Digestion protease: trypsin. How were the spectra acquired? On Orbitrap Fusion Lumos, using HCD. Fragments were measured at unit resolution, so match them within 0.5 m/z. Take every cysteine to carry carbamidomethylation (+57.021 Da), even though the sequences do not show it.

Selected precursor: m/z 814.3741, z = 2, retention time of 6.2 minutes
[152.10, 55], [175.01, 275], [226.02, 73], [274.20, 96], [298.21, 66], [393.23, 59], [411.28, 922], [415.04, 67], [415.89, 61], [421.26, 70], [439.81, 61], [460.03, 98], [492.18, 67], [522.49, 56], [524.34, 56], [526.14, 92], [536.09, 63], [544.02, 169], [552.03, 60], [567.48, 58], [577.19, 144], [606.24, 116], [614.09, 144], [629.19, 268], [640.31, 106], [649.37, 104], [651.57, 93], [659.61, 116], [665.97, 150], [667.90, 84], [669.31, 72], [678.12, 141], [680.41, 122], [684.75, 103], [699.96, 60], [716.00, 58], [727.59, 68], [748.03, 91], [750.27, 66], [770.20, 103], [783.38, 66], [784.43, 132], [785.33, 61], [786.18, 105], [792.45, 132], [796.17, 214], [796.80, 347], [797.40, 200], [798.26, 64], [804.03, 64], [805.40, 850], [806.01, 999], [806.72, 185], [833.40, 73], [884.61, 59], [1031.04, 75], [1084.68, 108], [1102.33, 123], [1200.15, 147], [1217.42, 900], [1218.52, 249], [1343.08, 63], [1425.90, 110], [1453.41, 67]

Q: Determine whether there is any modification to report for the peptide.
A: Nope.

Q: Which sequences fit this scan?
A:
1. REEENGTNTADHVR - 99%

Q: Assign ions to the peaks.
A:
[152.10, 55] [unassigned], [175.01, 275] [y1], [226.02, 73] [unassigned], [274.20, 96] [y2], [298.21, 66] [unassigned], [393.23, 59] [y3-H2O], [411.28, 922] [y3], [415.04, 67] [b3], [415.89, 61] [unassigned], [421.26, 70] [unassigned], [439.81, 61] [unassigned], [460.03, 98] [unassigned], [492.18, 67] [unassigned], [522.49, 56] [unassigned], [524.34, 56] [unassigned], [526.14, 92] [y4 or b4-H2O], [536.09, 63] [unassigned], [544.02, 169] [b4], [552.03, 60] [unassigned], [567.48, 58] [unassigned], [577.19, 144] [unassigned], [606.24, 116] [unassigned], [614.09, 144] [unassigned], [629.19, 268] [unassigned], [640.31, 106] [b5-H2O], [649.37, 104] [unassigned], [651.57, 93] [unassigned], [659.61, 116] [unassigned], [665.97, 150] [unassigned], [667.90, 84] [unassigned], [669.31, 72] [unassigned], [678.12, 141] [unassigned], [680.41, 122] [unassigned], [684.75, 103] [unassigned], [699.96, 60] [unassigned], [716.00, 58] [unassigned], [727.59, 68] [unassigned], [748.03, 91] [unassigned], [750.27, 66] [unassigned], [770.20, 103] [unassigned], [783.38, 66] [unassigned], [784.43, 132] [unassigned], [785.33, 61] [unassigned], [786.18, 105] [unassigned], [792.45, 132] [unassigned], [796.17, 214] [unassigned], [796.80, 347] [unassigned], [797.40, 200] [unassigned], [798.26, 64] [unassigned], [804.03, 64] [unassigned], [805.40, 850] [p-H2O^2+], [806.01, 999] [unassigned], [806.72, 185] [unassigned], [833.40, 73] [unassigned], [884.61, 59] [unassigned], [1031.04, 75] [unassigned], [1084.68, 108] [unassigned], [1102.33, 123] [b10], [1200.15, 147] [unassigned], [1217.42, 900] [b11], [1218.52, 249] [b11 isotope], [1343.08, 63] [unassigned], [1425.90, 110] [unassigned], [1453.41, 67] [unassigned]

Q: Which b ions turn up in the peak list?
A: b3, b4, b10 and b11.

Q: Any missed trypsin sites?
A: The peptide has 1, after R1.

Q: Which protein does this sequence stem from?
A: Ral GTPase-activating protein subunit alpha-1 (RALGAPA1, Q6GYQ0, Homo sapiens), residues 481 to 494.

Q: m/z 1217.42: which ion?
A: It is b11 at m/z 1217.42: the first 11 residues (REEENGTNTAD), charge 1+.